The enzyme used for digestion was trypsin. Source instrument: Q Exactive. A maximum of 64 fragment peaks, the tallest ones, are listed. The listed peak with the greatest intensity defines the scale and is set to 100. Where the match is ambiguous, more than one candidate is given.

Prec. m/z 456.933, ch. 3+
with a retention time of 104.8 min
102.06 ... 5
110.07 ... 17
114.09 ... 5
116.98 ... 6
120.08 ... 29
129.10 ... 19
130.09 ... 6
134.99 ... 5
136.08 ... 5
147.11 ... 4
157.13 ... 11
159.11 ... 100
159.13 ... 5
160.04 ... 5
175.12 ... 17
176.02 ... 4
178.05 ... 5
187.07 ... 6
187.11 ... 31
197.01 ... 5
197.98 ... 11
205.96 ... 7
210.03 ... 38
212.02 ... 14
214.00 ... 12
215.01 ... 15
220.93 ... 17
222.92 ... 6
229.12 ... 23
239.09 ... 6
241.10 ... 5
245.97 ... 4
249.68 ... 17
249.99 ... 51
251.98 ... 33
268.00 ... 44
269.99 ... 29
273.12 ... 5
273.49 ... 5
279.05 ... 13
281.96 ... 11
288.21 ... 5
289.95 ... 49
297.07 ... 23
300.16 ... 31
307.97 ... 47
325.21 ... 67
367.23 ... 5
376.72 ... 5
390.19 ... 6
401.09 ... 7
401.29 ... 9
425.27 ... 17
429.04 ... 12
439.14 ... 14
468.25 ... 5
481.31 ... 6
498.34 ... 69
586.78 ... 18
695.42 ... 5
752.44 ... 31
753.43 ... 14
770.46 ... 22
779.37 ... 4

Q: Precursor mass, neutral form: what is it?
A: From (m/z − 1.00728) × 3 we get 1367.777 Da.

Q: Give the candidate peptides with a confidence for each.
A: SVIDAIGNTPLIR
Conf.: 99%

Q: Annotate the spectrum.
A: 159.11: a2, 175.12: y1, 187.11: b2, 249.68: y4 2+, 273.12: int. GNT, 288.21: y2, 300.16: int. IDA, 376.72: y7-H2O 2+, 401.29: y3, 468.25: b5-H2O, 481.31: y4-NH3, 498.34: y4, 695.42: y6-H2O, 752.44: y7-H2O, 753.43: y7-NH3, 770.46: y7

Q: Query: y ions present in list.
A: y1, y2, y3, y4 and y7.

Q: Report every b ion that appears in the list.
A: b2.

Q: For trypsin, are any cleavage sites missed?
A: It has none.

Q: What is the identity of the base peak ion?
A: Assignment for m/z 159.11: a2, i.e. the first 2 residues (SV), charge 1+, minus CO.